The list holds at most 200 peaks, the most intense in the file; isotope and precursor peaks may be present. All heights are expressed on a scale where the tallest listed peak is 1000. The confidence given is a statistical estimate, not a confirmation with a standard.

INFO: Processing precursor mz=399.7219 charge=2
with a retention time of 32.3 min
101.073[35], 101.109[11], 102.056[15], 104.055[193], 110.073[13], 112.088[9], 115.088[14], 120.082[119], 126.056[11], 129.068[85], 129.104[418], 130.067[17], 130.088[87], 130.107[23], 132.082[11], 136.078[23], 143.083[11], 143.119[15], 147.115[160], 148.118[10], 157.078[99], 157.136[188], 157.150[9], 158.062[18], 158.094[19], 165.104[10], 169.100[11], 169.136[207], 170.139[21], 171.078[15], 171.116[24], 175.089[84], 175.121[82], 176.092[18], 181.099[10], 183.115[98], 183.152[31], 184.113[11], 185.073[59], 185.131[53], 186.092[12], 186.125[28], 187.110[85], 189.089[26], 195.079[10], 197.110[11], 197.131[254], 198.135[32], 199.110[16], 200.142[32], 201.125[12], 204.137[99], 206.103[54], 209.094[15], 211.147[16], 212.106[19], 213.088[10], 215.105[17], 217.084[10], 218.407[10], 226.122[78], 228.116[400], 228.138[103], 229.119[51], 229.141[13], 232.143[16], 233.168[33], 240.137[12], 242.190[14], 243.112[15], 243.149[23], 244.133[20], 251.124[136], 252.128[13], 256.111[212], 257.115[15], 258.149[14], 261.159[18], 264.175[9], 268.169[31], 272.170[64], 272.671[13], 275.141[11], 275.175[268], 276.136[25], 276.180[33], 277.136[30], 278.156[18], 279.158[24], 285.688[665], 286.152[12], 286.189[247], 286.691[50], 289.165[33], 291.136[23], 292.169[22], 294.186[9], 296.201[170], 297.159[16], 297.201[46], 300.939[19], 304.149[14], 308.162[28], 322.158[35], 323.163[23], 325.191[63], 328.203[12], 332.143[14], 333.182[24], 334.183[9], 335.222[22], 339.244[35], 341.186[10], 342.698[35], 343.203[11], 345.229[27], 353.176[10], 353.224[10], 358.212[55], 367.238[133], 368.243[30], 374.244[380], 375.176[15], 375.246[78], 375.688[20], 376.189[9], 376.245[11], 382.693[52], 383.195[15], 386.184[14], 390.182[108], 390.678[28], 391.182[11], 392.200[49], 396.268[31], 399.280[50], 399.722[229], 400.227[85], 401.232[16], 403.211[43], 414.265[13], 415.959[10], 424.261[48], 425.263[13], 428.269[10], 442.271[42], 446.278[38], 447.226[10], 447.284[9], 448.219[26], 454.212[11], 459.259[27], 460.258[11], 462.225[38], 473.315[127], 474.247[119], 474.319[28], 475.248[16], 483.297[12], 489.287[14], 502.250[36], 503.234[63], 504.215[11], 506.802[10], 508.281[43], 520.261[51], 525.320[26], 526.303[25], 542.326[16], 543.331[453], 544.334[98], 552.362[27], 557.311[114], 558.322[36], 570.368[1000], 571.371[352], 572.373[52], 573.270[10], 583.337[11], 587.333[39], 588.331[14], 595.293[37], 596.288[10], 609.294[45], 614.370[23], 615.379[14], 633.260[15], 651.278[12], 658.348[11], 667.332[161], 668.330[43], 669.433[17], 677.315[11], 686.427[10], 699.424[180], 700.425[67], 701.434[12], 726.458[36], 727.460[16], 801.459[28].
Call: NPIANGGR
Chance of being right: 90%
Elemental formula: C32H55N13O11; Calculated mass: 797.4144 Da; Termini: one end was not made by the enzyme; Residues whose order the peaks leave open: none
Annotated peaks: 399.722 precursor++ | 474.247 y5 | 400.227 precursor++ iso1 | 175.121 y1 | 325.191 b3 | 403.211 y4 | 587.333 y6 | 342.698 y7++ | 289.165 y3 | 308.162 b3-NH3 | 158.094 y1-NH3 | 212.106 b2 | 475.248 y5 iso1 | 232.143 y2 | 386.184 y4-NH3 | 343.203 y7++ iso1 | 184.113 a2 | 195.079 b2-NH3 | 112.088 Imm-R-NH3

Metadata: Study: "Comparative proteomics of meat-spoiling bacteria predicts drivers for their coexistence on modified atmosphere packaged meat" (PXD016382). Experimental condition: material: bacterial cells; medium: meat simulation medium; time: exponential growth phase. Cleavage enzyme: trypsin. Acquisition details: instrument Q Exactive HF-X, fragmentation HCD.